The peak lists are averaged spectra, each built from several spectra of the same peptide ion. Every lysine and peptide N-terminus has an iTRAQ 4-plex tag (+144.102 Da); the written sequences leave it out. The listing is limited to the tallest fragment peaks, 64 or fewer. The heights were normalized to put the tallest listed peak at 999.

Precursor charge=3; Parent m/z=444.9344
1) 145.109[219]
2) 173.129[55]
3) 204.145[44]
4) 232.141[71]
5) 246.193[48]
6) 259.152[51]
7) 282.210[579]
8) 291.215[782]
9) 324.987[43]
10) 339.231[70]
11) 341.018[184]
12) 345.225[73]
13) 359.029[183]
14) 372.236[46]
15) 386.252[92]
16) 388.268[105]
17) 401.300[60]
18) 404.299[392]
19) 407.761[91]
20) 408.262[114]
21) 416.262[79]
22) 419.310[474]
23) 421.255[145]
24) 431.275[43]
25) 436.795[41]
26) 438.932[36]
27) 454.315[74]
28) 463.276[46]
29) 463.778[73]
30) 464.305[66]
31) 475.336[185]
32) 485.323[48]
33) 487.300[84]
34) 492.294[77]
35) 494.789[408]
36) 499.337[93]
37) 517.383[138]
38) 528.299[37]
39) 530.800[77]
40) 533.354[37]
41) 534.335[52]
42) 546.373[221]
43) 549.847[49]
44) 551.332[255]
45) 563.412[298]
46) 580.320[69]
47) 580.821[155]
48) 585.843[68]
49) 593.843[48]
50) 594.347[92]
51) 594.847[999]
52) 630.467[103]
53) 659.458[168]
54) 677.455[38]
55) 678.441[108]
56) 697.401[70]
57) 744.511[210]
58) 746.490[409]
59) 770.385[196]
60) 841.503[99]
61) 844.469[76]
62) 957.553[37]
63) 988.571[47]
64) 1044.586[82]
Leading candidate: SLFYDKK
ID confidence: 0.99
Theoretical neutral mass: 1331.7815 Da
Intensity explained: 36%
Order not fixed by the main ion series: none
Explained peaks: 145.11 cleaved tag | 204.15 a1 | 232.14 b1 | 282.21 y2(2+) | 291.22 y1 | 345.23 b2 | 421.26 y4(2+) | 438.93 precursor-18(3+) | 492.29 b3 | 494.79 y5(2+) | 551.33 y6(2+) | 563.41 y2 | 678.44 y3 | 770.39 b5 | 841.50 y4 | 988.57 y5

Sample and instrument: Sample: Plasmodium falciparum. Fragmentation method: HCD.